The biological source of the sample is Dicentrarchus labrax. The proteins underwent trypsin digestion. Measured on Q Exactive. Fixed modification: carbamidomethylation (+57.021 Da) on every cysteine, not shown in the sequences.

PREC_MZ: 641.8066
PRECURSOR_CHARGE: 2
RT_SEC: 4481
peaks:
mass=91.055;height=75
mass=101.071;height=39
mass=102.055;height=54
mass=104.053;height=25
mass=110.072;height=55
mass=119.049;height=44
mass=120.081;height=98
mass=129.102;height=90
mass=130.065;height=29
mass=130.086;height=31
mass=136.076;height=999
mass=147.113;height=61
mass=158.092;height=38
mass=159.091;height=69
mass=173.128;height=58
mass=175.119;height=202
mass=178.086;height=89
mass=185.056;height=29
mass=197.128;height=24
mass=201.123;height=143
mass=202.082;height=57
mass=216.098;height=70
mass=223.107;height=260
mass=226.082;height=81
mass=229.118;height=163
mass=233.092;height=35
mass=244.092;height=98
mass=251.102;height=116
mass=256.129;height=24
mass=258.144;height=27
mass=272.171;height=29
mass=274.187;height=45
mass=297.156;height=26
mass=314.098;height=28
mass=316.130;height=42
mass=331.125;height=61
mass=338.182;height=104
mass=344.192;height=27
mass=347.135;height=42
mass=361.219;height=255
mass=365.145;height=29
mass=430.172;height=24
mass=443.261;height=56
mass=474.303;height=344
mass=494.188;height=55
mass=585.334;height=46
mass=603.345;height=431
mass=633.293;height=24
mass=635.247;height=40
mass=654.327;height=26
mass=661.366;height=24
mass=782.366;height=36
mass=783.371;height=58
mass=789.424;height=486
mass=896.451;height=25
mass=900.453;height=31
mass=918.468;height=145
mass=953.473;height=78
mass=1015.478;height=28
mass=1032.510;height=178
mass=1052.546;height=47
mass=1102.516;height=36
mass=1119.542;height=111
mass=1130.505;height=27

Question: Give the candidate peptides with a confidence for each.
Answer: YSNEWEISVR (prob. 99%)

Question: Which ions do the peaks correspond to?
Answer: {"Imm-E": 102.055, "Imm-Y": 136.076, "y1-NH3": 158.092, "Imm-W": 159.091, "int(IS-CO)": 173.128, "y1": 175.119, "int(IS)": 201.123, "int(SN)": 202.082, "int(NE-CO)": 216.098, "a2": 223.107, "int(NE-H2O)": 226.082, "b2-H2O": 233.092, "int(NE)": 244.092, "b2": 251.102, "y2": 274.187, "int(EW)": 316.130, "int(SNE)": 331.125, "y3-NH3": 344.192, "b3-H2O": 347.135, "y3": 361.219, "b3": 365.145, "int(NEW)": 430.172, "y4": 474.303, "b4": 494.188, "y5-H2O": 585.334, "y5": 603.345, "parent-NH3++": 633.293, "y6": 789.424, "y7-H2O": 900.453, "y7": 918.468, "y8-NH3": 1015.478, "y8": 1032.510, "y9-NH3": 1102.516, "y9": 1119.542}